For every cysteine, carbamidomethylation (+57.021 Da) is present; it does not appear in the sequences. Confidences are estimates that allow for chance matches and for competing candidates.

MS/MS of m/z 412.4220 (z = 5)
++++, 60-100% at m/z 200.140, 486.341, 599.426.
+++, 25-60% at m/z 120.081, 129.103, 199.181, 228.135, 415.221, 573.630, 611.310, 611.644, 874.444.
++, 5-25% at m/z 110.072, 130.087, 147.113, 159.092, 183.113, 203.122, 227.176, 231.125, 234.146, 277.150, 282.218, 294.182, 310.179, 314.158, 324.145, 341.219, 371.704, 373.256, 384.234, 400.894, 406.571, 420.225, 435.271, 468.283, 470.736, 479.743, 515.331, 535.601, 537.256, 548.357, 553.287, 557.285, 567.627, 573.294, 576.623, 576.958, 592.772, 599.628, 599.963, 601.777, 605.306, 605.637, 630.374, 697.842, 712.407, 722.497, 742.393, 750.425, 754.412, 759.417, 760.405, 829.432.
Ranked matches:
- ILNLRVFEDESGKHWSK	almost certain, 99%
Mods: none
Calculated monoisotopic mass: 2057.0694 Da
Precursor error: +2.0 ppm
From protein: D-aminoacyl-tRNA deacylase 1 (DTD1, Q8TEA8)
Order taken from the database: R5-F7, G12-K13
Annotation: 110.072 is imm. H; 120.081 is imm. F; 129.103 is y1-H2O+; 130.087 is y1-NH3+; 147.113 is y1+; 159.092 is imm. W; 199.181 is a2+; 227.176 is b2+; 234.146 is y2+; 277.150 is y7+++; 341.219 is b3+; 371.704 is y6++; 384.234 is internal-NLR; 415.221 is y7++; 420.225 is y3+; 470.736 is y8-H2O++; 479.743 is y8++; 535.601 is y13+++; 537.256 is y9++; 557.285 is y4+; 573.294 is y14+++; 573.630 is y14+++ isotope; 592.772 is y10-H2O++; 601.777 is y10++; 611.310 is y15+++; 611.644 is y15+++ isotope; 829.432 is y7+

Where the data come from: The sample was prepared from Homo sapiens. Proteins were proteolysed with trypsin. The spectra were recorded with HCD fragmentation.